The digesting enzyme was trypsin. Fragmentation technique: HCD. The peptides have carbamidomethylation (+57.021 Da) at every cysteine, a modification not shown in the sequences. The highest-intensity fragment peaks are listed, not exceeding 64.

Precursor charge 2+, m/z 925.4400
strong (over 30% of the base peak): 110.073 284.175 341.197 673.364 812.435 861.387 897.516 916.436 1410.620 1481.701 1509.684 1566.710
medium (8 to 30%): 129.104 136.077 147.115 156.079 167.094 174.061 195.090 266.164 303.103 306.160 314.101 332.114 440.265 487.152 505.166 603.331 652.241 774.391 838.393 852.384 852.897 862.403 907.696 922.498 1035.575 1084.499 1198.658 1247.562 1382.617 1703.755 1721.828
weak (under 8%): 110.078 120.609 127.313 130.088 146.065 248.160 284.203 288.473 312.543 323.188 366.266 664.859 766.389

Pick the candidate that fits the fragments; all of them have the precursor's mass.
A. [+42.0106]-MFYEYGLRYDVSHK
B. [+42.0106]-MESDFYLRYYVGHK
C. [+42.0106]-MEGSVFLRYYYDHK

Best fit: B
Number of matched b and y ions: 6 for A, 21 for B and 8 for C.

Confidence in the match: 99%
Fragment ions: 1566.710 = b12, 916.436 = parent-H2O++, 1509.684 = b11, 110.073 = immonium H, 341.197 = y3, 673.364 = y10++, 1410.620 = b10, 1481.701 = a11, 284.175 = y2, 195.090 = internal GH, 303.103 = b2, 774.391 = y12++, 1247.562 = b9, 1084.499 = b8, 1035.575 = y8, 1382.617 = a10, 266.164 = y2-H2O, 505.166 = b4, 652.241 = b5, 440.265 = y4, 167.094 = internal GH-CO, 603.331 = y5, 174.061 = b1, 332.114 = internal ESD, 147.115 = y1, 1198.658 = y9, 314.101 = internal ESD-H2O, 1703.755 = b13, 129.104 = y1-H2O, 922.498 = y7, 852.384 = b13++, 487.152 = b4-H2O, 136.077 = immonium Y, 766.389 = y6, 664.859 = y10-NH3++, 146.065 = a1, 130.088 = y1-NH3, 323.188 = y3-H2O